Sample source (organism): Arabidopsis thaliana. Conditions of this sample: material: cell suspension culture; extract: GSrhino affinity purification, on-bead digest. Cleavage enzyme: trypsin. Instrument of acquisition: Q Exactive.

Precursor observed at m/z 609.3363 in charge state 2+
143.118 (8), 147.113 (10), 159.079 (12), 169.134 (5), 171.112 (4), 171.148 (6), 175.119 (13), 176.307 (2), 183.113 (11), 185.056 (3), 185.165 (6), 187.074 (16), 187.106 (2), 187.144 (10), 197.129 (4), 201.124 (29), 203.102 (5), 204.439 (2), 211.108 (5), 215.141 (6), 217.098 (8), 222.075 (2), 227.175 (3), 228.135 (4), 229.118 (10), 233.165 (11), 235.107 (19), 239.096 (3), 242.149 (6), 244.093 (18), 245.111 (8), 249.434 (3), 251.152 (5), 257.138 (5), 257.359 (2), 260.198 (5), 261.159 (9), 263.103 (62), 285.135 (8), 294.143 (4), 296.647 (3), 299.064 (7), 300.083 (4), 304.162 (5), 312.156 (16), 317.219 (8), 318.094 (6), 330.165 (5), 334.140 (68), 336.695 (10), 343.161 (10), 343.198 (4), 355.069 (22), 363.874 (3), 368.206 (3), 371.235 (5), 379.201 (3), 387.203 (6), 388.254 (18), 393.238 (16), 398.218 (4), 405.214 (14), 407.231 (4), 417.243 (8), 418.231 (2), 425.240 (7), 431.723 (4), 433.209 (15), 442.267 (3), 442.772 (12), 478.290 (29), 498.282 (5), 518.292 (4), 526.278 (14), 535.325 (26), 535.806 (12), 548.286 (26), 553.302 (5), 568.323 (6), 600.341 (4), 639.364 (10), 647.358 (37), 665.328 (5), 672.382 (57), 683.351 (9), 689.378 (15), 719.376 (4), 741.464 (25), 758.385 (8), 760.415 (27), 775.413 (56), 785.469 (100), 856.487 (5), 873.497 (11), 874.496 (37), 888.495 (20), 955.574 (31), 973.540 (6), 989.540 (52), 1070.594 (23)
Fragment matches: 147.113 (y1 +K), 260.198 (y2 +L), 317.219 (y3 +G), 388.254 (y4 +A), 535.325 (y5 +F), 672.382 (y6 +H), 336.695 (y6 2+), 785.469 (y7 +I), 393.238 (y7 2+), 442.772 (y8 2+ +V), 955.574 (y9 +A), 478.290 (y9 2+), 1070.594 (y10 +D), 535.806 (y10 2+), 263.103 (b2 +FD), 334.140 (b3 +A), 433.209 (b4 +V), 683.351 (b6 +IH), 235.107 (a2), 405.214 (a4), 143.118 (int. AV-CO), 171.112 (int. AV), 187.074 (int. DA), 242.149 (int. AGL), 251.152 (int. IH), 257.138 (int. HF-CO), 285.135 (int. HF), 398.218 (int. IHF)
Match: FDAVIHFAGLK (confidence 99%)
Modifications: none
Theoretical neutral mass: 1216.6604 Da
Error: -2.0 ppm
Explained intensity: 46%
Bond coverage: 10 of 10
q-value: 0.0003
Residues whose order the peaks leave open: none